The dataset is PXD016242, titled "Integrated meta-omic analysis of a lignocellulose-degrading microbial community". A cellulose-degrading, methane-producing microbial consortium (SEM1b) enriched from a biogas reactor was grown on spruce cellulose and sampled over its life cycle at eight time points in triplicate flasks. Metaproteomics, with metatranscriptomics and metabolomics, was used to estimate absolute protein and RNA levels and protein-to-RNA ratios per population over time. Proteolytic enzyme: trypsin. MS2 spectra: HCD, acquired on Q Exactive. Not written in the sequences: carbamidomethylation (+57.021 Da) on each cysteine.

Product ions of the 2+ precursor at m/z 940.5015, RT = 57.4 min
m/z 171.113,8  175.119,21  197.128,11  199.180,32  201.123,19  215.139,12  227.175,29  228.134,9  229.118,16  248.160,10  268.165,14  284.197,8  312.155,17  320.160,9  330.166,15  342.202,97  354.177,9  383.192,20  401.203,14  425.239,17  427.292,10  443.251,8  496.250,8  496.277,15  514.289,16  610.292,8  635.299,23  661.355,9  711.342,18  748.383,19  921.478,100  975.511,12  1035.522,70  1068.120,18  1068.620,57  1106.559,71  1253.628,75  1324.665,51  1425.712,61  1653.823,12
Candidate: ILDITAFANPITNSYAR
Conf.: 99%
Close rivals: none
Modified residues: none; Elemental formula: C85H134N22O26; Error: +2.4 ppm; Share of listed intensity explained: 74%; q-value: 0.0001; Precursor neutral mass: 1878.988 Da; Stretches of unproven order: P10-I11, S14-A16
Peak identities:
- 921.478: y8
- 342.202: b3
- 1253.628: y11
- 1106.559: y10
- 1035.522: y9
- 1425.712: y13
- 1324.665: y12
- 199.180: a2
- 227.175: b2
- 175.119: y1
- 201.123: internal LD-CO
- 711.342: y6
- 312.155: internal DIT-H2O
- 229.118: internal LD
- 330.166: internal DIT
- 401.203: internal DITA
- 215.139: internal IT
- 1653.823: y15
- 197.128: internal IT-H2O
- 320.160: internal TAF
- 496.250: y4
- 443.251: internal LDIT
- 610.292: y5